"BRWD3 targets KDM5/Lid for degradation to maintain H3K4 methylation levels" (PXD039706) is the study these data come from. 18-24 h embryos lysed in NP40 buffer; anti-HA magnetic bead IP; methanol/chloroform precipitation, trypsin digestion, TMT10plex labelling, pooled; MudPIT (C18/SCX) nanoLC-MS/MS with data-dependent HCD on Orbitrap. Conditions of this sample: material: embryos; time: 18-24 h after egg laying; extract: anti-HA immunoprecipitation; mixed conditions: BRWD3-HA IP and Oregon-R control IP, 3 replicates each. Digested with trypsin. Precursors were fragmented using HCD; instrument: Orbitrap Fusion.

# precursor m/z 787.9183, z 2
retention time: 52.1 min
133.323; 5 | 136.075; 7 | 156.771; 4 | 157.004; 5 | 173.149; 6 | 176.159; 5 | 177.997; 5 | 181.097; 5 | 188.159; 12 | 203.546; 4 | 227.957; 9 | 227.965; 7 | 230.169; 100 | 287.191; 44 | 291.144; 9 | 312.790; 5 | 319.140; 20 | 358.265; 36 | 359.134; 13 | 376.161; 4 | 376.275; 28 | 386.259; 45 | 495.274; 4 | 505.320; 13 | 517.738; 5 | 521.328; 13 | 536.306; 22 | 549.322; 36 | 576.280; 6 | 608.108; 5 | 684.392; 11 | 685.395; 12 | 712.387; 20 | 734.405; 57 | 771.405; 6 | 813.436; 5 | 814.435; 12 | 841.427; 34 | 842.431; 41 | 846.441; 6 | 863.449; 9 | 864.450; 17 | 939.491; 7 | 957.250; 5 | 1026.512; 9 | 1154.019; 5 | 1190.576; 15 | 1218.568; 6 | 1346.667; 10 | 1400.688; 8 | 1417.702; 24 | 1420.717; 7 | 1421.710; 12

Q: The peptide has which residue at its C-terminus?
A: It is lysine (K).

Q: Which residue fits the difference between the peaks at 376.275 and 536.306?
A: gap=160.031; residue=cysteine (C) with carbamidomethylation; residue mass=160.031

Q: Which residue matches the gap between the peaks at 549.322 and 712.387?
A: The step is 163.065; tyrosine (Y) has residue mass 163.063 and matches it.

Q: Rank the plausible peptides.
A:
  (tmt)-GVYYEPTC(cam)K(tmt) | high, 99%

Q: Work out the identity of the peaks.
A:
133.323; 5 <none> | 136.075; 7 <Imm-Y> | 156.771; 4 <none> | 157.004; 5 <none> | 173.149; 6 <none> | 176.159; 5 <none> | 177.997; 5 <none> | 181.097; 5 <none> | 188.159; 12 <none> | 203.546; 4 <none> | 227.957; 9 <none> | 227.965; 7 <none> | 230.169; 100 <tag ion> | 287.191; 44 <b1+> | 291.144; 9 <none> | 312.790; 5 <none> | 319.140; 20 <none> | 358.265; 36 <a2+> | 359.134; 13 <none> | 376.161; 4 <none> | 376.275; 28 <y1+> | 386.259; 45 <b2+> | 495.274; 4 <none> | 505.320; 13 <none> | 517.738; 5 <none> | 521.328; 13 <a3+> | 536.306; 22 <y2+> | 549.322; 36 <b3+> | 576.280; 6 <none> | 608.108; 5 <none> | 684.392; 11 <a4+> | 685.395; 12 <none> | 712.387; 20 <b4+> | 734.405; 57 <y4+> | 771.405; 6 <none> | 813.436; 5 <a5+> | 814.435; 12 <none> | 841.427; 34 <b5+> | 842.431; 41 <none> | 846.441; 6 <none> | 863.449; 9 <y5+> | 864.450; 17 <none> | 939.491; 7 <none> | 957.250; 5 <none> | 1026.512; 9 <y6+> | 1154.019; 5 <none> | 1190.576; 15 <none> | 1218.568; 6 <none> | 1346.667; 10 <none> | 1400.688; 8 <none> | 1417.702; 24 <none> | 1420.717; 7 <none> | 1421.710; 12 <none>

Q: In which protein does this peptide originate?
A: 26-29kD-proteinase (CtsK1, Q9V3U6), residues 481 to 489.

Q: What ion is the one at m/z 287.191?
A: m/z 287.191 is due to b1+, that is, the first residue (G), charge 1+.

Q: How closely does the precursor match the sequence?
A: The expected m/z is 787.9181, making the error +0.3 ppm.